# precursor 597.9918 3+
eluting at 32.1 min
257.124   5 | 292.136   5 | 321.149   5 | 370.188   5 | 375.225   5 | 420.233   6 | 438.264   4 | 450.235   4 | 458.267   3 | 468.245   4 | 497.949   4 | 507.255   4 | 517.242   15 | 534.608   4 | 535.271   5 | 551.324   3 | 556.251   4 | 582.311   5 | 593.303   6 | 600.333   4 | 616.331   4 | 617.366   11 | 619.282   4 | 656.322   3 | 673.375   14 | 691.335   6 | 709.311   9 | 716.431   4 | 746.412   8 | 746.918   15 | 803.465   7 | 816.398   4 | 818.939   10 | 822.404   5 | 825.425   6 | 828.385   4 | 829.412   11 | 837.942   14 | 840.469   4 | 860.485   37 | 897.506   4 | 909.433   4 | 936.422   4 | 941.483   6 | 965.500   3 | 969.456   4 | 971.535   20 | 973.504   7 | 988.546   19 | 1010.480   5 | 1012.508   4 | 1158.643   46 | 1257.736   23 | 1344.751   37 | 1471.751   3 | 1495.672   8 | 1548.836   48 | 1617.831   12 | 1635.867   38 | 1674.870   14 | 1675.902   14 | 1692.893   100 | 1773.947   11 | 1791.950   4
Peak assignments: 1692.893 y17, 1548.836 y15, 1158.643 y11, 1635.867 y16, 1344.751 y13, 860.485 y8, 1257.736 y12, 988.546 y9, 517.242 b6-H2O, 1674.870 y17-H2O, 837.942 y17-H2O++, 617.366 y5, 746.412 y14++, 803.465 y7, 691.335 b8, 375.225 y3, 600.333 y5-NH3, 716.431 y6, 551.324 y10++
Possible sequences:
#1 VGSGFSVGLQGSVNKIDK (0.99)
Modified residues: none; Elemental formula: C78H130N22O26; Precursor error: +0.5 ppm; Explained intensity: 61%; Backbone bonds with an ion: 14 of 17; Termini: one end was not made by the enzyme; Residues the ladder does not order: N14-K15, I16-K18

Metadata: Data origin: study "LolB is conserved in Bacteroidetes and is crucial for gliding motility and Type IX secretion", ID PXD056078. In terms of species, the sample is from Flavobacterium johnsoniae. Digested with trypsin. The peptides were measured on timsTOF Pro.